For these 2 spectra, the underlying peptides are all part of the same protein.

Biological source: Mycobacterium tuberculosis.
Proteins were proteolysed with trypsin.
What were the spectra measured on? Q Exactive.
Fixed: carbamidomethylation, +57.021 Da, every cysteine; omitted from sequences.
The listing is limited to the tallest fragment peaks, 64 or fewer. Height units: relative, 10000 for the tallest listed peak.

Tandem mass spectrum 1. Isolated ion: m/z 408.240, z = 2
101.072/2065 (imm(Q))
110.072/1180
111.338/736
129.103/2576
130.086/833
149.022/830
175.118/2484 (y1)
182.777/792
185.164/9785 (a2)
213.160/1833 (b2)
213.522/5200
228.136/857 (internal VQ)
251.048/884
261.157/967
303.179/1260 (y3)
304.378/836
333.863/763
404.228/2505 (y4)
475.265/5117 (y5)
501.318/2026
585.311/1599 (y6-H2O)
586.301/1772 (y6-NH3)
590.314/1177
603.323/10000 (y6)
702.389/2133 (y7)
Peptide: IVQATGAR (confidence 0.99)

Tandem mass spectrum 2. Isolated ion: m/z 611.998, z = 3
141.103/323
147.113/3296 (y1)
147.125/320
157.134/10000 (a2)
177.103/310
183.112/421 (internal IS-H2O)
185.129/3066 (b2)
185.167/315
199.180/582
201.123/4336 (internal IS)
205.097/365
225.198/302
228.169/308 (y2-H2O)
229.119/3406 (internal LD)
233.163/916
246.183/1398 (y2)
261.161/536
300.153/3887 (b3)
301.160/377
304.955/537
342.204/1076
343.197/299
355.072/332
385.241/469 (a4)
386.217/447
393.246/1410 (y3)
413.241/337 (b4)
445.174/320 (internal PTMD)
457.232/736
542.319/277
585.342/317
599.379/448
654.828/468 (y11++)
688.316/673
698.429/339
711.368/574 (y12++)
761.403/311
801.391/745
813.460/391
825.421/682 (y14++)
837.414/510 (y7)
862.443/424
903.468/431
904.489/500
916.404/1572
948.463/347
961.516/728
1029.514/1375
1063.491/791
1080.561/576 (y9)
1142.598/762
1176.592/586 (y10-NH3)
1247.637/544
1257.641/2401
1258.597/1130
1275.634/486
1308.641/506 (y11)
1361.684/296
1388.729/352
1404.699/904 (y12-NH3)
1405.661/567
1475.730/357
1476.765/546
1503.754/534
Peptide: ALDLLDISRPTMDFVK (confidence 0.99)

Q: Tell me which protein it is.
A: Putative acetolactate synthase large subunit IlvX (ilvX, O53554).

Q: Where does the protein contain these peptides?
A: IVQATGAR (217-224), ALDLLDISRPTMDFVK (457-472).

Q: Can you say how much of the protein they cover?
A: Sequence coverage is 5% (24 of 515 residues).